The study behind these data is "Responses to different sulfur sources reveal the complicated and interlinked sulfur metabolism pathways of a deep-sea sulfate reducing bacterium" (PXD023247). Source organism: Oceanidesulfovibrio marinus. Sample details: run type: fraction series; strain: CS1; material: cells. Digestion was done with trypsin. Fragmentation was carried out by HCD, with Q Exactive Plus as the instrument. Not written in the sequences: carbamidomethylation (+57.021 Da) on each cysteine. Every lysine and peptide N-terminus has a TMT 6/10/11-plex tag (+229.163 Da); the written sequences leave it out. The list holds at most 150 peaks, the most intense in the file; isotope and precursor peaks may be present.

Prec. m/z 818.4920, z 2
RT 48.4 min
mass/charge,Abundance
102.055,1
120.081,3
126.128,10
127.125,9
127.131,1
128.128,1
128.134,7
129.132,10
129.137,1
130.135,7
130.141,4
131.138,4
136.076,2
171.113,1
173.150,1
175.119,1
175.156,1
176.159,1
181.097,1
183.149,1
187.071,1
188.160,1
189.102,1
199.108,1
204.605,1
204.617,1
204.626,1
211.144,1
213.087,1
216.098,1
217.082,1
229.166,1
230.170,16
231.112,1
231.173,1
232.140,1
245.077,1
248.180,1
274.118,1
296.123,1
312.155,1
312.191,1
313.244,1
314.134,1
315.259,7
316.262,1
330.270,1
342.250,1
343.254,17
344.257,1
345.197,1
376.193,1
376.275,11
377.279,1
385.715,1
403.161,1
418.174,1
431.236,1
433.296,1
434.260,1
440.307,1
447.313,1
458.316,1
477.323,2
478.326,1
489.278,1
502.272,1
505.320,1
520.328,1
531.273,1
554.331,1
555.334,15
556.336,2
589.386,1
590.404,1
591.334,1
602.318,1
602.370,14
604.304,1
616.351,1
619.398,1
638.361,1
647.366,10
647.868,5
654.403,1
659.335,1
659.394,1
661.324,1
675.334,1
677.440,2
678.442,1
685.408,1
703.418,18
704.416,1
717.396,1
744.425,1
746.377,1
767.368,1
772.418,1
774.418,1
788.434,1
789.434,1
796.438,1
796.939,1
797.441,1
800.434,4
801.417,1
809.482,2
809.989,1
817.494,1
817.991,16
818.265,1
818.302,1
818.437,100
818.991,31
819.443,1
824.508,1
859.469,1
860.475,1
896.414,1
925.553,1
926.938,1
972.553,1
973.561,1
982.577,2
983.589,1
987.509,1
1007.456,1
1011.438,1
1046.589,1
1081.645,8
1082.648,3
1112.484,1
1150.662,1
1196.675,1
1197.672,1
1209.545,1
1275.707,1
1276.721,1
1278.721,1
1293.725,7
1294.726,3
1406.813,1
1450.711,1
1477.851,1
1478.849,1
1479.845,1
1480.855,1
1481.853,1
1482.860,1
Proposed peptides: {"LPN[+0.9840]VGTFSLTK": "99%"}
Calculated monoisotopic mass: 1634.9649 Da
Precursor error: +2.8 ppm
Bond coverage: 10 of 10
Protein: HU family DNA-binding protein (DQK91_13840, A0A6P1ZEN4)
Residues: 48-58
Species: Oceanidesulfovibrio marinus
Order not shown by the fragments: none
Fragment annotation:
y1: 376.275
y2: 477.323
y3: 590.404
y4: 677.440
y5: 824.508
y6: 925.553
y7: 982.577
y8: 1081.645
y9: 1196.675
y10: 1293.725
y10++: 647.366
b1: 343.254
b2: 440.307
b3: 555.334
b4: 654.403
y10-H2O: 1275.707
y10-H2O++: 638.361
a1: 315.259
parent-H2O++: 809.482
int(PN[+0.9840]): 213.087
int(PN[+0.9840]V): 312.155
Imm-F: 120.081
intact tag: 230.170
tag reporter: 126.128
tag reporter: 127.125
tag reporter: 127.131
tag reporter: 128.128
tag reporter: 128.134
tag reporter: 129.132
tag reporter: 129.137
tag reporter: 130.135
tag reporter: 130.141
tag reporter: 131.138
intact tag iso1: 231.173
a1 iso1: 316.262
b1 iso1: 344.257
y1 iso1: 377.279
y2 iso1: 478.326
b3 iso1: 556.336
y10++ iso1: 647.868
y4 iso1: 678.442
parent-H2O++ iso1: 809.989
y7 iso1: 983.589
y8 iso1: 1082.648
y9 iso1: 1197.672
y10-H2O iso1: 1276.721
y10 iso1: 1294.726